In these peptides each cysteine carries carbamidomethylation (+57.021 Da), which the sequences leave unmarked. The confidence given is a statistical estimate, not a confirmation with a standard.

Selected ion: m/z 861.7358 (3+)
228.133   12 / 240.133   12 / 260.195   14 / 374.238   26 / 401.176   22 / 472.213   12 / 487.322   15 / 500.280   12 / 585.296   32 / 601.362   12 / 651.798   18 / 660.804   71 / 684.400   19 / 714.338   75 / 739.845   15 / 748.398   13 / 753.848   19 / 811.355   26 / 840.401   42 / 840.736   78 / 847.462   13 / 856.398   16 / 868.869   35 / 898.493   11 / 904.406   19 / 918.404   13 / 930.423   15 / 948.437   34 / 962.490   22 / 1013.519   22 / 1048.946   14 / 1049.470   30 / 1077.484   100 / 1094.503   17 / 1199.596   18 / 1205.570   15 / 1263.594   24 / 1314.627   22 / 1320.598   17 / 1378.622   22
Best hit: REDALEFSEKDWDDVM(ox)NLNIK 99%
Modifications: oxidation on M16
Theoretical neutral mass: 2582.1959 Da
Explained intensity: 88%
Bond coverage: 16 of 20
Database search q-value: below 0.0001
Observed mass: 2582.186 Da
Order taken from the database: R1-D3, F7-S8, I20-K21
Fragment assignments: 260.195 y2 +IK, 374.238 y3 +N, 487.322 y4 +L, 601.362 y5 +N, 748.398 y6 +M(ox), 847.462 y7 +V, 962.490 y8 +D, 1263.594 y10 +WD, 1378.622 y11 +D, 401.176 b3 +RED, 472.213 b4 +A, 585.296 b5 +L, 714.338 b6 +E, 948.437 b8 +FS, 1077.484 b9 +E, 1205.570 b10 +K, 1320.598 b11 +D, 660.804 b11++, 753.848 b12++ +W, 811.355 b13++ +D, 868.869 b14++ +D, 918.404 b15++ +V, 1048.946 b17++ +M(ox)N, 684.400 y6-CH4SO, 898.493 y8-CH4SO, 1013.519 y9-CH4SO, 1199.596 y10-CH4SO, 1314.627 y11-CH4SO, 930.423 b8-H2O, 651.798 b11-H2O++, 840.401 parent-CH4SO+++, 228.133 NL internal, 840.736 parent-CH4SO+++ 13C

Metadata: Cleaved with trypsin. Run on Orbitrap Fusion Lumos, fragmented with HCD.